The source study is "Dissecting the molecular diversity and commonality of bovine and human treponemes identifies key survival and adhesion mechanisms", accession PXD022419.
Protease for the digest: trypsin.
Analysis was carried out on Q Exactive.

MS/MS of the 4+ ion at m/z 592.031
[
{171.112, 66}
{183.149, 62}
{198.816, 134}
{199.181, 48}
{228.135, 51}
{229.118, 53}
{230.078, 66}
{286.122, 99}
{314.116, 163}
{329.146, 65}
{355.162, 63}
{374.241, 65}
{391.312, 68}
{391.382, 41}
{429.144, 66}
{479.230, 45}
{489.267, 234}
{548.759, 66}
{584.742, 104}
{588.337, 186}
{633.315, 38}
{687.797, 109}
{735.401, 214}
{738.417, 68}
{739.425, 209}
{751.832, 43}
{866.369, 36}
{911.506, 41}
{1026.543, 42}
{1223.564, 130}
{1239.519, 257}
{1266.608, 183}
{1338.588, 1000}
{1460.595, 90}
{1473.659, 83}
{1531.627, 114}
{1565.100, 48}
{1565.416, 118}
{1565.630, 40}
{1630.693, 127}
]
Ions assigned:
b2 171.112
b3 228.135
int(DN) 230.078
int(VDN) 329.146
y3 374.241
y4 489.267
y5 588.337
y6 735.401
y14-NH3 2+ 866.369
b11 1223.564
b12 1338.588
b14 1630.693
Possible sequences:
* VAGFIEPITEQDYEFVDNIK and a potassium ion in place of a proton (+37.956 Da), position not fixed by the fragments - 0.40
* other - 0.60
Measured neutral mass: 2364.095 Da